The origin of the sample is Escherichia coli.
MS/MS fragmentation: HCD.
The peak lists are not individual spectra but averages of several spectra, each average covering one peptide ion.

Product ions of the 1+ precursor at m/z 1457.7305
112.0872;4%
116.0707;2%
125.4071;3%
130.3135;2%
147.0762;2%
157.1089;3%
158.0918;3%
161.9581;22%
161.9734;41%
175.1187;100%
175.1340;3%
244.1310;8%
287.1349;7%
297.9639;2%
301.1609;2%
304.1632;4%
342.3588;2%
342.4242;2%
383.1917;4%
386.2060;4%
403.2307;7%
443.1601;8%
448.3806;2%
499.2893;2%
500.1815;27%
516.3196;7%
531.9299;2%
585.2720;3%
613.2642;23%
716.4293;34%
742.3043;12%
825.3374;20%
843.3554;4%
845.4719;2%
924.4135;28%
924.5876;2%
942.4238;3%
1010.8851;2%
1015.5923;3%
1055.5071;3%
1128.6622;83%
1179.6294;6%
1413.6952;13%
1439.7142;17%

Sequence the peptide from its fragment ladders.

Precursor m/z = 1457.7305, charge = 1+, neutral mass = 1456.723 Da.

Beginning at water plus a proton (19.018), read the y ions from the C-terminus:
y1 175.1187: +156.1009 = R
y2 304.1632: +129.0445 = E
y3 403.2307: +99.0675 = V
y4 516.3196: +113.0889 = L/I
y6 716.4293: +200.1097 = a mass that would fit L/I + S, or T + V
y7 845.4719: +129.0426 = E
y ion 1128.6622: +283.1903 = residues not identified by this step
The last y ion falls 329.07 short of MH+, which corresponds to residues not identified by this step

Reading the b ions from the N-terminus, with a proton (1.007) as the start:
b ion 443.1601: +442.1528 = residues not identified by this step
b ion 500.1815: +57.0214 = G
b ion 613.2642: +113.0827 = L/I
b ion 742.3043: +129.0401 = E
b ion 843.3554: +101.0511 = T
b ion 942.4238: +99.0684 = V
b ion 1055.5071: +113.0833 = L/I
From the final b ion to the whole peptide (MH+ minus water): 384.21 = residues not identified by this step

Between the cleavages of b 443.1601 and y 1128.6622, by the precursor mass: 113.08 = L/I

Putting the steps together: <gap 329.07>LGLETVLVER. This is not a full sequence. Each L may be isoleucine.

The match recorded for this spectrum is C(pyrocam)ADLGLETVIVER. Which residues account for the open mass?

- C(pyrocam)AD: calculated 329.068, observed 329.07
Total: 1456.723 Da calculated, 1456.723 Da from the precursor.

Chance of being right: 99%
Fragment ions: imm R-NH3 (112.0872), y1-H2O (157.1089), y1 (175.1187), y2 (304.1632), y3 (403.2307), b4 (443.1601), b5 (500.1815), y4 (516.3196), a6 (585.2720), b6 (613.2642), y6 (716.4293), b7 (742.3043), b8-H2O (825.3374), b8 (843.3554), y7 (845.4719), b9-H2O (924.4135), b9 (942.4238), b10 (1055.5071), y10 (1128.6622), p-H2O (1439.7142)